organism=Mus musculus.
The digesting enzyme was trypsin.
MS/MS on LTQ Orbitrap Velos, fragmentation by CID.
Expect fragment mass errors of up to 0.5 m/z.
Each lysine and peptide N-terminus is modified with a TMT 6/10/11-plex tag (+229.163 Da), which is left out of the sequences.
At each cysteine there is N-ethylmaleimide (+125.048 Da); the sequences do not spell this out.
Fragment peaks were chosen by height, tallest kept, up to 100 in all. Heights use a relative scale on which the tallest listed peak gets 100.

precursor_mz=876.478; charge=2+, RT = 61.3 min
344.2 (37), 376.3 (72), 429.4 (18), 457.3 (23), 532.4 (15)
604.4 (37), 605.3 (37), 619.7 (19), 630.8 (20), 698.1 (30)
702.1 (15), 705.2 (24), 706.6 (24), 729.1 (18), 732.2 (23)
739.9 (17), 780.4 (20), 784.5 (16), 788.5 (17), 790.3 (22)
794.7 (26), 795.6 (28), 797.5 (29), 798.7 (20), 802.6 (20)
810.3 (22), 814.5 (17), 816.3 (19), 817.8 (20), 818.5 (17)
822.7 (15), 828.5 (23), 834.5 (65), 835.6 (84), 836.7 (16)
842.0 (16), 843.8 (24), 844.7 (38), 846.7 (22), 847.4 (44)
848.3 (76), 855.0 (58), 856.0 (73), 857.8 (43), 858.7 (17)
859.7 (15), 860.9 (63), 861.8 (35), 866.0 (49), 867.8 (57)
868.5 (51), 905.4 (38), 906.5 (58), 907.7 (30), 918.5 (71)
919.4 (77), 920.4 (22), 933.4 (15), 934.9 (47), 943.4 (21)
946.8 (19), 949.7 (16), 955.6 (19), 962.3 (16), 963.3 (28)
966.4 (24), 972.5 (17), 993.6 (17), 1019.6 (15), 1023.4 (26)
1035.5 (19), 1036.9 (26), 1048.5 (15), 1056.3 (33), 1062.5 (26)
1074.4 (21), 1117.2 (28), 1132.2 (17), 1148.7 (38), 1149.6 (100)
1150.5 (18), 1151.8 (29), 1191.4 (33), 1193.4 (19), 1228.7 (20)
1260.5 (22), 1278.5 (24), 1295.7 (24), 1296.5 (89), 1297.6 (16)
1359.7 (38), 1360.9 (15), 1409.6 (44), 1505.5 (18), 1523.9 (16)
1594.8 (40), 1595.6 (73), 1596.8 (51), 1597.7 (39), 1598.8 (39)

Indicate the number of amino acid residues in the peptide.
Number of residues: 11.

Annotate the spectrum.
y1 = 376.3, y4 = 790.3, y5 = 847.4, y6 = 918.5, y8 = 1148.7, y9 = 1295.7, b1 = 344.2, b2 = 457.3, b3 = 604.4, b5 = 834.5, b6 = 905.4, b9-NH3 = 1260.5, a2 = 429.4, parent-H2O++ = 867.8

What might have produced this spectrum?
NLFTEAGCSVK
Reliability: 99%
Runners-up: none